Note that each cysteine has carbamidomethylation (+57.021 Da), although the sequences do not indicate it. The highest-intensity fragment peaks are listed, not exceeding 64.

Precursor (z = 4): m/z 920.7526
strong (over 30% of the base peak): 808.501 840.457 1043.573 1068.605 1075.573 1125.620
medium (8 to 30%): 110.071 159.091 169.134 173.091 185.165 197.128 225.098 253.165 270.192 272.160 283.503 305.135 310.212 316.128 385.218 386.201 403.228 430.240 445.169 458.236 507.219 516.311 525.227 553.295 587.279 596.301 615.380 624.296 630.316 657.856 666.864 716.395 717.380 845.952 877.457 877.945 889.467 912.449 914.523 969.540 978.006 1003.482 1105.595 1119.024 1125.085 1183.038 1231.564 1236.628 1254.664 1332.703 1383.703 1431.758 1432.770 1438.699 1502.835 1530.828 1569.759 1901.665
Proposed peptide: LRPLVQTPPGGSEVVPVISPM[Oxidation]YQLHKPLAEGTPR 90%
Mods: oxidation on M21; Chemical formula: C166H271N45O47S; Mass error: -2.9 ppm; Protein match: DNA-binding protein Ikaros (IKZF1, Q13422); Order taken from the database: L1-R2, P3-T7, P8-E13, P16-S19, P20-L24, H25-K26, P27-L28, A29-E30, G31-R34
Assignments: y4+ = 430.240 | y6+ = 630.316 | y8+ = 840.457 | y10+ = 1105.595 | y15++ = 877.457 | y19++ = 1075.573 | y19+++ = 717.380 | b2+ = 270.192 | b7+ = 808.501 | b13+ = 1332.703 | b13++ = 666.864 | b14++ = 716.395 | y16-NH3++ = 912.449 | y19-CH4SO++ = 1043.573 | b2-NH3+ = 253.165 | b13-H2O++ = 657.856 | internal PLV = 310.212 | internal PPGGSE = 525.227 | immonium H = 110.071

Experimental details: Organism: Homo sapiens. Conditions of this sample: clinical group: histologically normal; time: adult; material: B cells; extract: basic reversed-phase peptide fractionation; method: basic reversed-phase fractionation, LTQ Orbitrap Elite; fraction: 05. The technique used to fragment the peptides was HCD.